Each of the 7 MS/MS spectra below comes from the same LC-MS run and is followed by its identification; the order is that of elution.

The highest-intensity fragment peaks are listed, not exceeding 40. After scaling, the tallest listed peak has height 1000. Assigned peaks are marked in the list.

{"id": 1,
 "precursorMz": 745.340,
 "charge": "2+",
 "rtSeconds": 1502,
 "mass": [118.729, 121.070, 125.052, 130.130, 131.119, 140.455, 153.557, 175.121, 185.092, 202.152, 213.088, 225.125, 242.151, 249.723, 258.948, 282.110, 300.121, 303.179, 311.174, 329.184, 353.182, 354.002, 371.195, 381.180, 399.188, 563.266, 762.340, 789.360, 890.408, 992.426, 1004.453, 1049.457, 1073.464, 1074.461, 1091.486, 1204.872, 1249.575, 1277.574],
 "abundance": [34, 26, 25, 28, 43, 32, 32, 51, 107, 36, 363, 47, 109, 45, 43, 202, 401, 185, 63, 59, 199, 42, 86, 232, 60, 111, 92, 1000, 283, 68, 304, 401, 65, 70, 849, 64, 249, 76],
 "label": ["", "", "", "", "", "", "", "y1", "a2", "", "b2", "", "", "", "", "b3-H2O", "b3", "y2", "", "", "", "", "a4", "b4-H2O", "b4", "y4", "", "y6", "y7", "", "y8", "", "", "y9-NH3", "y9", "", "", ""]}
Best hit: PDSVSNTPEMEQR, probability 90%

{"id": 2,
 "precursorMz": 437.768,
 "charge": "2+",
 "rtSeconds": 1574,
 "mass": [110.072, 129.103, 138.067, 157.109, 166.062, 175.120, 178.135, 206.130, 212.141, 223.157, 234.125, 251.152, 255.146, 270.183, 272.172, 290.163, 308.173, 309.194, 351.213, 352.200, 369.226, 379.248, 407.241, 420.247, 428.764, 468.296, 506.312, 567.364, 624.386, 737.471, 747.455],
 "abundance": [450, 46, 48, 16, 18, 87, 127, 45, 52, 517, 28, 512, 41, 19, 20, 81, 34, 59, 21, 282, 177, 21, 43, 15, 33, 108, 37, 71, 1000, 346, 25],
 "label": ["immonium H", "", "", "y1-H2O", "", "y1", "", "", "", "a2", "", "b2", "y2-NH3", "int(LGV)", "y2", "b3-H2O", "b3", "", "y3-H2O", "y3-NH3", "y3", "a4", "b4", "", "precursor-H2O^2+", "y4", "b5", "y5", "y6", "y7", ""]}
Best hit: HLGVVPPR, probability 99%

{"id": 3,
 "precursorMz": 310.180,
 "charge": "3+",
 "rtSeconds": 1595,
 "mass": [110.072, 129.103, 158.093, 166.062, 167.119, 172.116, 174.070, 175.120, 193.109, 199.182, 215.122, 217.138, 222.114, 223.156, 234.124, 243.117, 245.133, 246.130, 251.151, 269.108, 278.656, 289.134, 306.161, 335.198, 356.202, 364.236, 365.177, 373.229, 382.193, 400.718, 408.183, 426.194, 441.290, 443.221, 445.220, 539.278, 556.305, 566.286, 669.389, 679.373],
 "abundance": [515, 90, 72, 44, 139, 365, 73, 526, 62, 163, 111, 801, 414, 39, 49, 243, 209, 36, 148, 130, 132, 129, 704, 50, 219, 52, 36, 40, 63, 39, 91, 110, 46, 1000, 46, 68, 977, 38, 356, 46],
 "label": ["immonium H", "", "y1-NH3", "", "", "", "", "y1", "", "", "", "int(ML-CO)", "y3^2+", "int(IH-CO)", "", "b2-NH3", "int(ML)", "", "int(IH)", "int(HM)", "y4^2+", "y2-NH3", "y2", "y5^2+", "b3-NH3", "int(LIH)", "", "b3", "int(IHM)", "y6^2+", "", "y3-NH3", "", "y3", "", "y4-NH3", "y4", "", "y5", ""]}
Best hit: KMLIHMR, probability 99%

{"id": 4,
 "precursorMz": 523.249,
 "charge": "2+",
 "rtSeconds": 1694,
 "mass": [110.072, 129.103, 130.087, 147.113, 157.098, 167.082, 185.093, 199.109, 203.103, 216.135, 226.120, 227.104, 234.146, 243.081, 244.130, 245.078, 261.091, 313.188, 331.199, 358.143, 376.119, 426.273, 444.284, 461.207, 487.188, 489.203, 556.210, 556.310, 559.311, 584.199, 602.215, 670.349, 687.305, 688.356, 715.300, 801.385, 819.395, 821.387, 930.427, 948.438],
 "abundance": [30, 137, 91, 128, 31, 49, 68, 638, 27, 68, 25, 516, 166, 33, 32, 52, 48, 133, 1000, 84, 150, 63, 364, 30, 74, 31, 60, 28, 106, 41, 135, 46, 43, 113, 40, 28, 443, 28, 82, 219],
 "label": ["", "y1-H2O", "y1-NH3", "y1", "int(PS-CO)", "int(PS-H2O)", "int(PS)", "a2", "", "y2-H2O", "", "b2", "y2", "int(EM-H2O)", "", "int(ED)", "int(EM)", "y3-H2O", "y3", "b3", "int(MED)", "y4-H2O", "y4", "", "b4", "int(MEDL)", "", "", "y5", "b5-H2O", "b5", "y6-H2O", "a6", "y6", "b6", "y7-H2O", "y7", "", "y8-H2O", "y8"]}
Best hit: PEMEDLPSK, probability 99%

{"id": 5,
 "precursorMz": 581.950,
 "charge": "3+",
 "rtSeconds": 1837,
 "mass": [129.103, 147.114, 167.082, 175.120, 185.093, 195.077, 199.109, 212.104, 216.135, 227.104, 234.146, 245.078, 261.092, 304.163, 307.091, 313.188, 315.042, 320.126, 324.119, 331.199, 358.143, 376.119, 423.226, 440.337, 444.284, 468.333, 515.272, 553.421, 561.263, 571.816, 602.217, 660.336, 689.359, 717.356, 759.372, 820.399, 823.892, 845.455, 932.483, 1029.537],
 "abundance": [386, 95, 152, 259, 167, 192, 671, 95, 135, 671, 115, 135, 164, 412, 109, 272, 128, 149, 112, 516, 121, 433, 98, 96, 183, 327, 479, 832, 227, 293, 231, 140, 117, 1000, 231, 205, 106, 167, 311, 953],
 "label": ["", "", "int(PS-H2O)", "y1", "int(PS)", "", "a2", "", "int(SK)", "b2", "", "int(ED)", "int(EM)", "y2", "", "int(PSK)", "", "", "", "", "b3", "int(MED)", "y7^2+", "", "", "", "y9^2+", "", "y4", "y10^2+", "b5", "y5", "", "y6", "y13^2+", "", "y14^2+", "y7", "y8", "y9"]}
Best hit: PEMEDLPSKGVQEER, probability 99%

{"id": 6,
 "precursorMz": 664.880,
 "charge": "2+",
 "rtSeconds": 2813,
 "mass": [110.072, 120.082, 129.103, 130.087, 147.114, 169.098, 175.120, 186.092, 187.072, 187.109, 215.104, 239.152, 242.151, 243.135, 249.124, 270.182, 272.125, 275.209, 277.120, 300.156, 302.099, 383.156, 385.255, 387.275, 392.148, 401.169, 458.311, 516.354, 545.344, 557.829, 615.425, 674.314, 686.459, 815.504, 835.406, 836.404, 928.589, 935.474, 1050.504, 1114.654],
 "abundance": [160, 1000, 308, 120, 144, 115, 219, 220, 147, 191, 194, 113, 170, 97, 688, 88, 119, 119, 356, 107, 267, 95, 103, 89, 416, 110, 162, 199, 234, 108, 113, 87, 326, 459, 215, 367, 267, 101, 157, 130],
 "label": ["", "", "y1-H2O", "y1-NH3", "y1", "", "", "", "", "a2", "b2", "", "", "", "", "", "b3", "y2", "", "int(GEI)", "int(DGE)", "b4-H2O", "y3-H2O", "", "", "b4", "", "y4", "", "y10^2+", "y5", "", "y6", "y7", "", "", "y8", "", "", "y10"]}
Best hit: VDGEIEAVLQKK, probability 99%

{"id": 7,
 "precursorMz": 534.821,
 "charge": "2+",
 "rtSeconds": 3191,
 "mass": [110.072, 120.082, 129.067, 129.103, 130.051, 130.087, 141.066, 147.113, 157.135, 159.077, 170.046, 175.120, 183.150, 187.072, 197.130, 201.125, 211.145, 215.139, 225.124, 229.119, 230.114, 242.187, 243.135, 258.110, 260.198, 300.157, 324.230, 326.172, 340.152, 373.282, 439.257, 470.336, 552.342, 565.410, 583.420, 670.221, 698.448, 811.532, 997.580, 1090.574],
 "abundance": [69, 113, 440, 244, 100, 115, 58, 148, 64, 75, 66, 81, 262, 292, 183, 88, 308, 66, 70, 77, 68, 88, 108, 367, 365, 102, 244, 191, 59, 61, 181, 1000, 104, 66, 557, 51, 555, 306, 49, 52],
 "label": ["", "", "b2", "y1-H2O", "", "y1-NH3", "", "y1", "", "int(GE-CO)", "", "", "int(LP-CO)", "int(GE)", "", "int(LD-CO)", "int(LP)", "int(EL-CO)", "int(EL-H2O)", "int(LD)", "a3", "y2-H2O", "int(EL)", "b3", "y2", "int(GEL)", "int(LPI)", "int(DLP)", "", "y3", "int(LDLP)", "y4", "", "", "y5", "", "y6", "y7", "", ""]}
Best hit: AGELDLPILK, probability 99%

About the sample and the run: Derived from Homo sapiens. Precursor fragmentation: HCD.